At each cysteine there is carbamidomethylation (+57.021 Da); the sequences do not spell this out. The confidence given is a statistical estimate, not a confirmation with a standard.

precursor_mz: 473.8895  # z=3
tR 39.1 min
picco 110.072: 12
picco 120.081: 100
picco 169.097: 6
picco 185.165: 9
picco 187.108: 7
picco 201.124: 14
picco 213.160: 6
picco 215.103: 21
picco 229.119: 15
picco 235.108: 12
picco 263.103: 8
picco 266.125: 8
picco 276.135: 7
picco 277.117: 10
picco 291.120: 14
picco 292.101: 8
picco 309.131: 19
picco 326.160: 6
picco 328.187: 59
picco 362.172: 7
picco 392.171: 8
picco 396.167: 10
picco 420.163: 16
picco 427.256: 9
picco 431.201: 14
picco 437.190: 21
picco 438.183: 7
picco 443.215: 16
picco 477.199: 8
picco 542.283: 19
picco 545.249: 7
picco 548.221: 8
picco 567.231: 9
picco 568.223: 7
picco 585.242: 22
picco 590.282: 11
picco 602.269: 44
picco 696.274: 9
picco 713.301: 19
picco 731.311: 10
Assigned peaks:
431.201 → y3
545.249 → y4
602.269 → y5
731.311 → y6
215.103 → b2
328.187 → b3
427.256 → b4
542.283 → b5
276.135 → y2-H2O
277.117 → y2-NH3
585.242 → y5-NH3
713.301 → y6-H2O
187.108 → a2
185.165 → internal LV-CO
201.124 → internal DL-CO
213.160 → internal LV
229.119 → internal DL
235.108 → internal DF-CO
263.103 → internal DF
266.125 → internal HQ
309.131 → internal GNH
362.172 → internal VDF
437.190 → internal GNHQ
443.215 → internal DLVD
110.072 → imm(H)
120.081 → imm(F)
Peptide matches:
1. VDLVDFEGNHQF, probability 0.99
Molecular formula: C64H90N16O21 | Theoretical neutral mass: 1418.6466 Da | Precursor error: +0.0 ppm | Bond coverage: 8 of 11 | From protein: Ficolin-1 (FCN1, O00602) | Species: Homo sapiens

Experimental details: Derived from Homo sapiens. These are HCD spectra.